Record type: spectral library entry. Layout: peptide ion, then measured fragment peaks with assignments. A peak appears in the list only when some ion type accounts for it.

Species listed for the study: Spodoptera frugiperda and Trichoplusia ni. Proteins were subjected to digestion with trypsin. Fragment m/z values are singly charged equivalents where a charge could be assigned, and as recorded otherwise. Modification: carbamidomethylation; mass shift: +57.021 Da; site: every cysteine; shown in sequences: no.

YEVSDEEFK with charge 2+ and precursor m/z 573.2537
120.081:107 Imm-F
129.102:116 y1-18
130.087:55 y1-17
136.076:1000 Imm-Y
147.113:100 y1
187.108:29 internal VS
201.124:36 internal EV-28
203.066:40 internal SD
211.108:14 internal EV-18
229.118:15 internal EV
241.082:24 internal EE-18
245.077:38 internal DE
259.092:62 internal EE
265.118:533 a2
276.171:25 y2-18
293.113:260 b2
294.181:199 y2
332.109:57 internal SDE
374.120:42 internal DEE
405.214:57 y3-18
423.224:37 y3
431.175:22 internal EVSD
461.152:72 internal SDEE
534.257:30 y4-18
552.267:67 y4
667.292:38 y5
754.326:166 y6
835.380:13 y7-18
853.393:173 y7
964.423:23 y8-18
982.437:47 y8
Probability correct: 99%

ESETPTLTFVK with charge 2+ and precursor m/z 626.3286
120.081:128 Imm-F
129.102:253 y1-18
130.086:78 y1-17
147.113:171 y1
171.113:42 internal TP-28
181.097:33 internal TP-18
189.087:94 a2
199.071:211 b2-18
199.108:57 internal TP
203.103:31 internal ET-28
213.087:119 internal ET-18
217.082:97 b2
231.097:105 internal ET
246.181:58 y2
249.124:28 internal TF
294.181:40 internal PTL-18
312.192:26 internal PTL
318.128:26 a3
328.114:147 b3-18
346.125:40 b3
393.250:83 y3
413.240:43 internal TPTL
429.161:115 b4-18
494.298:120 y4
560.310:60 internal PTLTF
607.384:66 y5
659.377:53 internal PTLTFV
708.430:95 y6
805.482:1000 y7
906.531:150 y8
1035.572:57 y9
Probability correct: 99%

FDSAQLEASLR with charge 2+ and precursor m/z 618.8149
120.081:1000 Imm-F
158.093:66 y1-17
175.119:443 y1
235.108:261 a2
263.103:426 b2
269.124:34 internal SAQ-18
271.177:40 y2-17
287.135:74 internal SAQ
288.203:46 y2
332.124:231 b3-18
350.135:146 b3
375.235:105 y3
403.161:68 b4-18
446.273:327 y4
557.306:33 y5-18
575.315:385 y5
688.399:524 y6
798.446:141 y7-18
799.432:156 y7-17
816.457:355 y7
887.495:184 y8
974.527:346 y9
1089.553:148 y10
Probability correct: 99%

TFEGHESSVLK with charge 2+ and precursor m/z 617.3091
110.072:186 Imm-H
120.081:216 Imm-F
129.102:421 y1-18
130.086:357 y1-17
147.113:479 y1
195.088:54 internal GH
221.128:1000 a2
249.123:226 b2
260.197:198 y2
324.130:100 internal EGH
533.331:87 y5
544.252:55 b10^2
662.374:106 y6
799.432:136 y7
856.454:210 y8
875.353:66 b8
956.409:104 b9-18
967.486:135 y9-18
974.419:51 b9
985.495:209 y9
1132.561:77 y10
1233.617:761 prec
Probability correct: 99%

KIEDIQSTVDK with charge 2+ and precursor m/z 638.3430
129.102:1000 y1-18
130.086:134 y1-17
147.113:200 y1
214.191:42 a2
224.175:49 b2-18
225.159:34 b2-17
242.186:52 b2
244.129:41 y2-18
262.139:264 y2
353.218:32 b3-18
357.176:36 internal DIQ
358.159:74 internal IED
361.207:68 y3
371.229:34 b3
462.255:72 y4
486.255:44 b4
549.287:138 y5
599.340:42 b5
660.320:47 y6-17
677.346:61 y6
727.397:39 b6
790.427:102 y7
897.461:40 b8-18
905.455:93 y8
1016.487:50 y9-18
1034.497:271 y9
1129.563:35 b10
1147.582:130 y10
Probability correct: 99%